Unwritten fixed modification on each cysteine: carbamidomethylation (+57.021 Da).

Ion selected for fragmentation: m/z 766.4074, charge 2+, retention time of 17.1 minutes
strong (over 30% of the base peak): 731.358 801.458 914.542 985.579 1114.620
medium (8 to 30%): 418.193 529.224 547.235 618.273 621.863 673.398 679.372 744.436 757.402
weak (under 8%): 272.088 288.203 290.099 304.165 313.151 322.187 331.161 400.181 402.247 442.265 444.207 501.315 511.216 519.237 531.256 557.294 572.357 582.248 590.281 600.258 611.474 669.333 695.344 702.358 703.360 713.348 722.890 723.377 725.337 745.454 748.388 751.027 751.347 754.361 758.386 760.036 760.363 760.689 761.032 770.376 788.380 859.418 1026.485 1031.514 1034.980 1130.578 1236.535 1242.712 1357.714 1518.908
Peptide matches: {"SSDKEALGATAVNIR": "99%"}
Elemental formula: C63H110N20O24; Share of listed intensity explained: 87%; Cleavages seen: 13 of 14; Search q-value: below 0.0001; Source protein: Large ribosomal subunit protein uL6 (rplF, Q1D760); Residues: 144-158; Observed mass: 1530.800 Da
Assignments:
ion	m/z
b3-18	272.09
y2	288.20
b3	290.10
SDK-18 internal	313.15
SDK internal	331.16
b4-18	400.18
y3	402.25
b4	418.19
KEAL internal	442.27
DKEA internal	444.21
y4	501.32
a5	519.24
b5-18	529.22
b5	547.24
y5	572.36
a6	590.28
b6-18	600.26
b6	618.27
y12(2+)	621.86
y6	673.40
y13(2+)	679.37
a7	703.36
b7-18	713.35
y14(2+)	722.89
b7	731.36
y7	744.44
prec-18(2+)	757.40
b8-18	770.38
b8	788.38
y8	801.46
b9	859.42
y9	914.54
y10	985.58
y11	1114.62
b12	1130.58
y12	1242.71

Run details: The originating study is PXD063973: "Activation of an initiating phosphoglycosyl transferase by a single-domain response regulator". Taxon: Myxococcus xanthus DK 1622. Recorded for this sample: strain: DK1622 background; material: cells. Cleavage enzyme: trypsin. Peptides were fragmented with HCD and the spectra were recorded on Orbitrap Exploris 480.